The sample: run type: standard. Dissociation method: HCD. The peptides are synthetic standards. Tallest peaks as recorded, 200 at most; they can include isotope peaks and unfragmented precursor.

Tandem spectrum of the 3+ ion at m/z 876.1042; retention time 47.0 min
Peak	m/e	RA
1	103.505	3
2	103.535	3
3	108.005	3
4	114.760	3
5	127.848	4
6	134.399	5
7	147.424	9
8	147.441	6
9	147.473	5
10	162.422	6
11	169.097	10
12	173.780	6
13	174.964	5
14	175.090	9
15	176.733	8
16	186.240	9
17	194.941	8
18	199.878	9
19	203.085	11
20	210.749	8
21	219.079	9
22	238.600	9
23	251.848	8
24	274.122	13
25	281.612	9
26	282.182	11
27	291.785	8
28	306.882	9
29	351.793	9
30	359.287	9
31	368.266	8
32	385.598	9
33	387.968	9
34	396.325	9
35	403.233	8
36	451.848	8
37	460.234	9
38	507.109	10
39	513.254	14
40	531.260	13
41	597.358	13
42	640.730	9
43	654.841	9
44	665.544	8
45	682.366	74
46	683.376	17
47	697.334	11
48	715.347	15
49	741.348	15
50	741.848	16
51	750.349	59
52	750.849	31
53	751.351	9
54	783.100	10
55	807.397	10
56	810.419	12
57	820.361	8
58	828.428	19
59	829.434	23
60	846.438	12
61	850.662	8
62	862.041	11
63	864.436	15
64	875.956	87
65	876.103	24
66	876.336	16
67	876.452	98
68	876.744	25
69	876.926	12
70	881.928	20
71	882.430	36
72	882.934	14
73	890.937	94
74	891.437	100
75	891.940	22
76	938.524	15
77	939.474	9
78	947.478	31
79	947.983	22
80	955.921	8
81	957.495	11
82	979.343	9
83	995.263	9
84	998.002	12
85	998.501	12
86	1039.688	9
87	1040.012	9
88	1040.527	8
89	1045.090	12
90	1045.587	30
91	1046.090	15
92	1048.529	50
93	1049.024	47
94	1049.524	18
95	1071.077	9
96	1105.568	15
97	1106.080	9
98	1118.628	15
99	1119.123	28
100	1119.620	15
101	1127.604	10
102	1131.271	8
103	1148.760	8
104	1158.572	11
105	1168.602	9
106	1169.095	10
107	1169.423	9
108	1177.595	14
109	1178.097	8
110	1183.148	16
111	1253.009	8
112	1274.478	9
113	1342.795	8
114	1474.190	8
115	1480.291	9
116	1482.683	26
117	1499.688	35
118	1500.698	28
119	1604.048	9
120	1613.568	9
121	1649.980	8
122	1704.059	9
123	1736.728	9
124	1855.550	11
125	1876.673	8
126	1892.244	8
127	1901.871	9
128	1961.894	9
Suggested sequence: MAAGSITTLPALPEDGGSGAFPPGHFK
Certainty: very likely, 90%
Also possible: -
Modifications: none | Formula: C118H180N30O36S | Monoisotopic mass: 2625.2897 Da | Matched intensity: 47% | Cleavages seen: 11 of 26 | Precursor neutral mass: 2625.291 Da
Interpreted peaks: PA internal (169.097), a2 (175.090), b2 (203.085), b3 (274.122), LPA internal (282.182), b6 (531.260), y6 (682.366), y6 M+1 (683.376), b8-H2O (715.347), y15-H2O 2+ (741.348), y15-H2O 2+ M+1 (741.848), y15 2+ (750.349), y15 2+ M+1 (750.849), y15 2+ M+2 (751.351), b9-H2O (828.428), y7 (829.434), b9 (846.438), prec 3+ (876.103), y18-H2O 2+ (881.928), y18-NH3 2+ (882.430), y18-NH3 2+ M+1 (882.934), y18 2+ (890.937), y18 2+ M+1 (891.437), y18 2+ M+2 (891.940), y19 2+ (947.478), y19 2+ M+1 (947.983), y9 (957.495), y20 2+ (998.002), y20 2+ M+1 (998.501), y21 2+ (1048.529), y21 2+ M+1 (1049.024), y21 2+ M+2 (1049.524), b12 (1127.604), y12 (1158.572), y15 (1499.688), y15 M+1 (1500.698)